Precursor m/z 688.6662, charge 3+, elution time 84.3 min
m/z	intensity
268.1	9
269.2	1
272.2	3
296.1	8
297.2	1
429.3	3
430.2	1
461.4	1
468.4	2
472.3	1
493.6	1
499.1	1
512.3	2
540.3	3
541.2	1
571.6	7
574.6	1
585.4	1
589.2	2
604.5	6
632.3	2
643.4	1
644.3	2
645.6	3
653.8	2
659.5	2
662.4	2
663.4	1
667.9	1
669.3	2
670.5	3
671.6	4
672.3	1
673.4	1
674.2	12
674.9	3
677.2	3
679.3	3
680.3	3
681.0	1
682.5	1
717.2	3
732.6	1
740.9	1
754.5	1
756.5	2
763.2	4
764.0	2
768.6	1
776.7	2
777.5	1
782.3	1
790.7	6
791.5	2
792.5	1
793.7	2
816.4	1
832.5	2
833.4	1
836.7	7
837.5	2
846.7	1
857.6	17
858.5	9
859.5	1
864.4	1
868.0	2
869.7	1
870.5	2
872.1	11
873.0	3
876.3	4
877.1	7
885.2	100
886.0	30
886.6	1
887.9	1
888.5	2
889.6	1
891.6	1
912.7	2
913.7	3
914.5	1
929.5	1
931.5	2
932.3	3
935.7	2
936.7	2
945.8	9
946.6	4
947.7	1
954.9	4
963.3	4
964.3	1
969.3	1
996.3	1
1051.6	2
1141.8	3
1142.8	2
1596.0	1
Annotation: 268.1 a2 | 296.1 b2 | 429.3 y6^2 | 540.3 b4 | 604.5 b9^2 | 632.3 y4 | 669.3 b5-H2O | 756.5 b6-H2O | 763.2 y11^2 | 790.7 b12^2 | 836.7 y12^2 | 857.6 y6 | 858.5 y6+i | 872.1 b13^2 | 885.2 y13^2 | 945.8 b14^2
Possible identities:
1. [Carbamidomethyl]-HTPFFSNYRPQFYFR - 0.50
2. H[Carbamidomethyl]TPFFSNYRPQFYFR - 0.25

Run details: Biological source: Staphylococcus aureus subsp. aureus str. Newman. The sample: strain: Newman; material: cells; medium: chemically defined medium without methionine; treatment: methionine addition after methionine deprivation; dose: 10 mM methionine; time: 60 min after methionine addition; method: Orbitrap Elite, label-free. Protein digestion was performed with trypsin. Method used for fragmentation: CID. Fragment m/z values are accurate only to about 0.5.